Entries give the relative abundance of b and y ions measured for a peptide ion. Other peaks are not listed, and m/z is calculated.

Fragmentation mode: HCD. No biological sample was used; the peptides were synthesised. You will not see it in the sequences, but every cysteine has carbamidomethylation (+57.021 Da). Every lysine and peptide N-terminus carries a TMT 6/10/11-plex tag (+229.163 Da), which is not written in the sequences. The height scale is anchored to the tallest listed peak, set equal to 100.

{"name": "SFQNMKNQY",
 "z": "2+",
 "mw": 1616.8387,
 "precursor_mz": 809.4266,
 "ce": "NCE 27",
 "msms": [[718.890, 100, "b8^2"], [654.860, 33, "b7^2"], [1154.583, 33, "y7"], [597.839, 31, "b6^2"], [1026.524, 30, "y6"], [1301.651, 28, "y8"], [781.441, 24, "y4"], [912.481, 21, "y5"], [317.202, 19, "b1"], [706.372, 19, "b4"], [592.329, 17, "b3"], [464.271, 16, "b2"], [837.413, 16, "b5"]]}

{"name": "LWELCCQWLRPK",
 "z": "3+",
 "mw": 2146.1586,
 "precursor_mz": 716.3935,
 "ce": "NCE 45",
 "msms": [[473.328, 100, "y2"], [658.376, 65, "b3"], [343.254, 53, "b1"], [771.460, 30, "b4"], [376.276, 28, "y1"], [529.334, 26, "b2"], [931.491, 12, "b5"], [1376.713, 10, "y8"], [1219.580, 7, "b7"], [928.593, 6, "y5"], [1216.682, 6, "y7"], [1489.797, 6, "y9"], [629.430, 5, "y3"], [742.514, 5, "y4"], [1091.521, 5, "b6"], [745.402, 4, "y9^2"], [1056.652, 4, "y6"], [1618.839, 4, "y10"], [809.923, 3, "y10^2"], [237.168, 2, "y2^2"], [464.800, 2, "y5^2"], [608.845, 2, "y7^2"], [688.860, 2, "y8^2"], [902.963, 2, "y11^2"], [371.760, 1, "y4^2"]]}

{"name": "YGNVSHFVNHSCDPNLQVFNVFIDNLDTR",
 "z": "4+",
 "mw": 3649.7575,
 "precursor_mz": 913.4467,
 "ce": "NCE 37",
 "msms": [[276.167, 100, "y2"], [993.500, 89, "y8"], [873.896, 84, "b13^2"], [653.299, 63, "b15^3"], [618.321, 51, "y5"], [979.444, 49, "b15^2"], [846.432, 43, "y7"], [733.348, 36, "y6"], [582.933, 35, "b13^3"], [690.993, 30, "b16^3"], [1353.680, 29, "y11"], [1092.568, 28, "y9"], [1206.611, 28, "y10"], [750.398, 27, "b5"], [847.449, 23, "y14^2"], [1035.986, 22, "b16^2"], [663.366, 20, "b4"], [887.457, 20, "b6"], [175.119, 19, "y1"], [444.232, 19, "b6^2"], [733.680, 19, "b17^3"], [1133.594, 17, "b8"], [736.368, 16, "b11^2"], [1034.526, 16, "b7"], [692.852, 14, "b10^2"], [517.766, 13, "b7^2"], [564.298, 13, "b3"], [624.322, 13, "b9^2"], [1100.016, 12, "b17^2"], [1247.637, 12, "b9"], [1452.748, 12, "y12"], [567.301, 8, "b8^2"], [1149.550, 7, "b18^2"], [922.423, 6, "b14^2"], [393.234, 5, "b1"], [504.278, 5, "y4"], [615.284, 5, "b14^3"], [816.383, 5, "b12^2"], [391.194, 4, "y3"]]}

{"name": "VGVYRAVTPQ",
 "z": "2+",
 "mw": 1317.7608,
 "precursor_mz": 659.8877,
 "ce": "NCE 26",
 "msms": [[244.129, 100, "y2"], [990.537, 83, "y9"], [1075.646, 55, "b8"], [538.327, 52, "b8^2"], [329.239, 39, "b1"], [345.177, 23, "y3"], [487.803, 17, "b7^2"], [834.447, 17, "y7"], [974.598, 17, "b7"], [586.853, 15, "b9^2"], [485.328, 14, "b3"], [402.750, 10, "b5^2"], [147.076, 8, "y1"], [933.515, 8, "y8"], [386.260, 7, "b2"], [648.392, 7, "b4"], [671.383, 5, "y6"], [438.269, 4, "b6^2"]]}

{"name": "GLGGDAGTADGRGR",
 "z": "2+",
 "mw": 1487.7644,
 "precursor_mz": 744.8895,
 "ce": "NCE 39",
 "msms": [[629.346, 100, "b5"], [657.834, 53, "b13^2"], [445.263, 49, "y4"], [1044.516, 37, "b10"], [175.119, 27, "y1"], [287.192, 24, "b1"], [400.276, 18, "b2"], [232.140, 16, "y2"], [700.383, 16, "b6"], [757.404, 9, "b7"], [858.452, 8, "b8"], [860.433, 8, "y9"], [929.489, 8, "b9"], [457.297, 7, "b3"], [430.720, 6, "y9^2"], [514.319, 5, "b4"], [601.797, 3, "y13^2"]]}